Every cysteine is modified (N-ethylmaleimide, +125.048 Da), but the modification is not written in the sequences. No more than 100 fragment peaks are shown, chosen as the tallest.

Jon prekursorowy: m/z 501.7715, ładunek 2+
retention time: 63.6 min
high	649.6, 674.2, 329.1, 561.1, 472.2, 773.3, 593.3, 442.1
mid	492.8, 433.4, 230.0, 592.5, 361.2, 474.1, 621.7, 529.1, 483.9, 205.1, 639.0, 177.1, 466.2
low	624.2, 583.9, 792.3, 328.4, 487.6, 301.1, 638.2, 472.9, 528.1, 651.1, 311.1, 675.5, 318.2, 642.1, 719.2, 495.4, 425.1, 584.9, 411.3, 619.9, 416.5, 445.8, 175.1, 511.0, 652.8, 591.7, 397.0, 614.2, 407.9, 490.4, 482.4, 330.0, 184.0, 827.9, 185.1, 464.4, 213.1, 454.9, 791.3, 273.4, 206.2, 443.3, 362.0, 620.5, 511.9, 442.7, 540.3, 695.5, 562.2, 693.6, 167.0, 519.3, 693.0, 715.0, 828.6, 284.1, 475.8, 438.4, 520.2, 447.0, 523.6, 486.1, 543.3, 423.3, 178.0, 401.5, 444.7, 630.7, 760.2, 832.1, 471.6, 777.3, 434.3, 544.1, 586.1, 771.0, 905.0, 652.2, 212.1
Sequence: NDVLSIWR
Estimated confidence: 99%
PTMs: none; Error: -1.0 ppm; Explained intensity: 45%; Backbone bonds with an ion: 6 of 7; Neutral mass: 1001.528 Da; Stretches of unproven order: N1-D2
Assigned peaks:
mz,ion
175.1,y1
230.0,b2
301.1,a3
311.1,b3-H2O
329.1,b3
361.2,y2
425.1,b4-NH3
442.1,b4
474.1,y3
492.8,p-H2O²⁺
511.0,b5-H2O
529.1,b5
561.1,y4
562.2,y4 iso1
624.2,b6-H2O
642.1,b6
674.2,y5
773.3,y6

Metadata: Digestion protease: trypsin. Instrument = Orbitrap Fusion Lumos; fragmentation = CID. Expect fragment mass errors of up to 0.5 m/z.